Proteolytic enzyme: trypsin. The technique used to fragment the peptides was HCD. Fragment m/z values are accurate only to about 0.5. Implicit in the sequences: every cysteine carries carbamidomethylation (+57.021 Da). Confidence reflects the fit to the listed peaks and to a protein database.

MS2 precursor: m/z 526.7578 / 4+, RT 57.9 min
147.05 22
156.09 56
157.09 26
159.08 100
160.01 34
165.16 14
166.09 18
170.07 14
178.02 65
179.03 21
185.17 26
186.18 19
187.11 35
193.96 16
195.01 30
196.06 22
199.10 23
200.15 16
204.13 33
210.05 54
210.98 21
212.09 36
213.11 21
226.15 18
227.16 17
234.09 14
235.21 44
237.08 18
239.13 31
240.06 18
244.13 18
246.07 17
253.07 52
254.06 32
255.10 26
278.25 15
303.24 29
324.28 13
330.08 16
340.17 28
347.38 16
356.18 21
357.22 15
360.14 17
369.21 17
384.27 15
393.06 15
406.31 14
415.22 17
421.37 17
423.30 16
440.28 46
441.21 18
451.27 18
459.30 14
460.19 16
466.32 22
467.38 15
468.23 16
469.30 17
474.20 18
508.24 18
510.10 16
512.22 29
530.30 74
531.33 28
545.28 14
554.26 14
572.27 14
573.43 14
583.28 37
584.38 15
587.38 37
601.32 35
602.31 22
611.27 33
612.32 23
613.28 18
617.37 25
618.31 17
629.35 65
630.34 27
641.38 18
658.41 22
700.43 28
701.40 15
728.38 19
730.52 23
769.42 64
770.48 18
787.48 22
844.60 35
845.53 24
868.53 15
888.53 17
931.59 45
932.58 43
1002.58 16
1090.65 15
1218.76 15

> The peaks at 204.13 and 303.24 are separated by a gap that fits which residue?
The residue mass of valine (V) is 99.07, which matches the gap of 99.11.

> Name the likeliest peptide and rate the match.
HTFSGVASVESASGEAFHVGK 0.99

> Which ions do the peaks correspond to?
b5 530.30 | b6 629.35 | b8-H2O or y7-H2O 769.42 | y4 440.28 | y9 931.59 | y5 587.38 | y8 844.60 | y2-NH3 187.11 | y2 204.13 | b2 239.13 | b5-H2O 512.22 | y3 303.24 | b7 700.43 | b5 13C 531.33 | b6 13C 630.34 | y8 13C 845.53 | y6 658.41 | y1 147.05 | y9^2 466.32 | y7 787.48 | b10^2 508.24 | y6-NH3 641.38 | y4 13C 441.21 | y10 1002.58 | b7 13C 701.40 | y11^2 545.28

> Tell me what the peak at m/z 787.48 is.
m/z: 787.48 | Ion: y7 | Description: the last 7 residues (EAFHVGK), charge 1+

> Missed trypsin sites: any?
No.